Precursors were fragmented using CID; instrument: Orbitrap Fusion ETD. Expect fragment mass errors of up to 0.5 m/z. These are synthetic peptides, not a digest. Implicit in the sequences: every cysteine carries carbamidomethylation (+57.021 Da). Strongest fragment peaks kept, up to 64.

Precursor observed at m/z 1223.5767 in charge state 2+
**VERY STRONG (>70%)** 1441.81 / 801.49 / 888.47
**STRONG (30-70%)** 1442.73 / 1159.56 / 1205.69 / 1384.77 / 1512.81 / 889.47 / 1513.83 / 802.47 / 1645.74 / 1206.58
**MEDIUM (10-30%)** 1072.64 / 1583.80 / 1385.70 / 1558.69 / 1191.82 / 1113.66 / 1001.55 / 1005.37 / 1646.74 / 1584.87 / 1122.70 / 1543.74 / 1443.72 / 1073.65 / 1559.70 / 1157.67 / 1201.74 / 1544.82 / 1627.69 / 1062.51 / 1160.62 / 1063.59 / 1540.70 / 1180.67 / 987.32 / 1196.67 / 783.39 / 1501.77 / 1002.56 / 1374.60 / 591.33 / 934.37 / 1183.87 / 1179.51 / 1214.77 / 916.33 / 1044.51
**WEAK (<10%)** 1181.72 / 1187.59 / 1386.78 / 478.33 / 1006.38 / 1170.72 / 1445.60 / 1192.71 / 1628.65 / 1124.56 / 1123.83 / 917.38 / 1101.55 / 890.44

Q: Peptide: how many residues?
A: 23 residues.

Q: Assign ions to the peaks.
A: 478.33 (y4), 591.33 (y5), 801.49 (y7), 888.47 (y8), 1001.55 (y9), 1072.64 (y10), 1384.77 (y13), 1441.81 (y14), 1512.81 (y15), 1583.80 (y16), 934.37 (b8), 1005.37 (b9), 1062.51 (b10), 1159.56 (b11), 1374.60 (b13), 1445.60 (b14), 1558.69 (b15), 1645.74 (b16), 916.33 (b8-H2O), 987.32 (b9-H2O), 1044.51 (b10-H2O), 1540.70 (b15-H2O), 1627.69 (b16-H2O), 1214.77 (precursor-H2O 2+), 802.47 (y7 M+1), 889.47 (y8 M+1), 1002.56 (y9 M+1), 1006.38 (b9 M+1), 1073.65 (y10 M+1), 1160.62 (b11 M+1), 1385.70 (y13 M+1), 1442.73 (y14 M+1), 1513.83 (y15 M+1), 1559.70 (b15 M+1), 1584.87 (y16 M+1), 1646.74 (b16 M+1)

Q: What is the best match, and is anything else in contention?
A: WSSEDEEAAGPSQALSPLLSDTR (confidence 0.99)